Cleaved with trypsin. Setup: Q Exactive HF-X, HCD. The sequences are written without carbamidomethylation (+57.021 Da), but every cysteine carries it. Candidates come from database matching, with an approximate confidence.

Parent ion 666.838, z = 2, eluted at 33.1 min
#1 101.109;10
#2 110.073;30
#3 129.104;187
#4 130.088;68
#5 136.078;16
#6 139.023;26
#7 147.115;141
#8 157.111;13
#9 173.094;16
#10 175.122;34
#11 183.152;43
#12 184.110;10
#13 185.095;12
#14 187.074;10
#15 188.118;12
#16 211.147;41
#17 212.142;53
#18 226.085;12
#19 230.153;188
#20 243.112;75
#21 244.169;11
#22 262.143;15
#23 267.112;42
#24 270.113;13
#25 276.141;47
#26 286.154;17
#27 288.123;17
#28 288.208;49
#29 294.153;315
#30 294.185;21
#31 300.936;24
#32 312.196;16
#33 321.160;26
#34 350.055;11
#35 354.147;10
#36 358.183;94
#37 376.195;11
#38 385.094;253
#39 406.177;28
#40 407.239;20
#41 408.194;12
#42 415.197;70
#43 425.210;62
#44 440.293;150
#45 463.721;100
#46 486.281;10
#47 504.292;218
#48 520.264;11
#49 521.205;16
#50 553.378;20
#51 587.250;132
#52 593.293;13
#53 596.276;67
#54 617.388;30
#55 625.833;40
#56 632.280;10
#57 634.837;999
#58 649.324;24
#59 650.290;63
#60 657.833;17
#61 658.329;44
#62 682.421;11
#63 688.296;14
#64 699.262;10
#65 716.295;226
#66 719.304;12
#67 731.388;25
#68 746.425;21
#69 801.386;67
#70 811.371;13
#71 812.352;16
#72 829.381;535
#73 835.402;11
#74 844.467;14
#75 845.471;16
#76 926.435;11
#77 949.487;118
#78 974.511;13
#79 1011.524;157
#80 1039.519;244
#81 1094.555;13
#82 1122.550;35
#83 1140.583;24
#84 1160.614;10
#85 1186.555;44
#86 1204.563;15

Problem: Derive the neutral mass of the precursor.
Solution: The calculation (m/z − 1.00728) × 2 returns 1331.661 Da.

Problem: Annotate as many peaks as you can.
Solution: immonium K at 101.109; y(1)-18 at 129.104; y(1)-17 at 130.088; y(1) at 147.115; y(2)-64 at 230.153; y(2)-18 at 276.141; b(2) at 286.154; y(2) at 294.153; int PIM(+15.99) at 358.183; y(3) at 407.239; b(3) at 415.197; y(4)-64 at 440.293; b(8)^2+ at 463.721; y(4)-18 at 486.281; y(4) at 504.292; b(9)^2+ at 520.264; y(5)-64 at 553.378; b(5) at 587.250; p-64^2+ at 634.837; p-18^2+ at 657.833; p-17^2+ at 658.329; y(6)-64 at 682.421; a(6) at 688.296; b(6)-17 at 699.262; b(6) at 716.295; y(6) at 746.425; a(7) at 801.386; b(7)-18 at 811.371; b(7)-17 at 812.352; b(7) at 829.381; b(8) at 926.435; a(9) at 1011.524; b(9) at 1039.519; b(10) at 1186.555

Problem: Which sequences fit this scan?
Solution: REEGDELPIM(+15.99)K (near certain, 99%)

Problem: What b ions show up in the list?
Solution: b2, b3, b5, b6, b7, b8, b9 and b10.